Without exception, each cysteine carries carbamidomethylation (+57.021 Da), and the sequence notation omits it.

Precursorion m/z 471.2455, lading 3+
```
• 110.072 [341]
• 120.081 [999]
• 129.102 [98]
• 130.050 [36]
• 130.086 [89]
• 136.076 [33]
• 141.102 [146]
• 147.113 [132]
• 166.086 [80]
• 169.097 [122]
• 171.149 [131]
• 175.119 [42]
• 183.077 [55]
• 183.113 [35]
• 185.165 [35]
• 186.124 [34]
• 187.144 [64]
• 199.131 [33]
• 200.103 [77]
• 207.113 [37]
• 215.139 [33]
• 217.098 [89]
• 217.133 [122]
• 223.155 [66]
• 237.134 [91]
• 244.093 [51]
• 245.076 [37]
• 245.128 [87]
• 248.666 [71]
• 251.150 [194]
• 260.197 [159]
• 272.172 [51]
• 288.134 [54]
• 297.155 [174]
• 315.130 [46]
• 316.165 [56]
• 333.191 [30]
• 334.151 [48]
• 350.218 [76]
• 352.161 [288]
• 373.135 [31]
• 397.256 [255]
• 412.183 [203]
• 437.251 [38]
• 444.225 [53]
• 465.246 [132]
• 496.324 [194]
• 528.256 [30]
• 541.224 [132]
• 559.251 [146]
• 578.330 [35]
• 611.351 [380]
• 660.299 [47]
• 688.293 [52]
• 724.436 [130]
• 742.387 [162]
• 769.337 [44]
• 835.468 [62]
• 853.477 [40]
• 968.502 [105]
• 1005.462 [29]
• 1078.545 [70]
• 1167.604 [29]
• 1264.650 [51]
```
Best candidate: FPAQDELDVHLK (prob. 0.99)
Modifications: none
Precursor mass error: +0.2 ppm
Explained intensity: 82%
Bonds covered: 11 of 11
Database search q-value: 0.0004
Residues whose order the peaks leave open: none
Fragment assignments:
```
• 110.072 [341] imm H
• 120.081 [999] imm F
• 129.102 [98] y1-H2O+
• 130.050 [36] unknown
• 130.086 [89] y1-NH3+
• 136.076 [33] unknown
• 141.102 [146] internal PA-CO
• 147.113 [132] y1+
• 166.086 [80] unknown
• 169.097 [122] internal PA
• 171.149 [131] unknown
• 175.119 [42] unknown
• 183.077 [55] unknown
• 183.113 [35] unknown
• 185.165 [35] unknown
• 186.124 [34] unknown
• 187.144 [64] unknown
• 199.131 [33] y3++
• 200.103 [77] internal AQ
• 207.113 [37] unknown
• 215.139 [33] unknown
• 217.098 [89] unknown
• 217.133 [122] a2+
• 223.155 [66] internal HL-CO
• 237.134 [91] internal VH
• 244.093 [51] internal QD
• 245.076 [37] internal DE
• 245.128 [87] b2+
• 248.666 [71] y4++
• 251.150 [194] internal HL
• 260.197 [159] y2+
• 272.172 [51] unknown
• 288.134 [54] unknown
• 297.155 [174] internal PAQ
• 315.130 [46] internal AQD
• 316.165 [56] b3+
• 333.191 [30] unknown
• 334.151 [48] unknown
• 350.218 [76] internal VHL
• 352.161 [288] internal DVH
• 373.135 [31] internal QDE
• 397.256 [255] y3+
• 412.183 [203] internal PAQD
• 437.251 [38] unknown
• 444.225 [53] b4+
• 465.246 [132] precursor-H2O+++
• 496.324 [194] y4+
• 528.256 [30] unknown
• 541.224 [132] internal PAQDE
• 559.251 [146] b5+
• 578.330 [35] unknown
• 611.351 [380] y5+
• 660.299 [47] a6+
• 688.293 [52] b6+
• 724.436 [130] y6+
• 742.387 [162] unknown
• 769.337 [44] unknown
• 835.468 [62] y7-H2O+
• 853.477 [40] y7+
• 968.502 [105] y8+
• 1005.462 [29] unknown
• 1078.545 [70] y9-H2O+
• 1167.604 [29] y10+
• 1264.650 [51] y11+
```

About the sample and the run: Species listed for the study: Spodoptera frugiperda and Trichoplusia ni. Recorded for this sample: strain: Sf21; material: cells; extract: tryptic peptides, high pH reversed-phase prefractionated; method: MaxQuant Andromeda peak list, HCD FTMS. Protein digestion was performed with trypsin. Where isotope peaks gave a fragment's charge, it was converted to its singly charged m/z.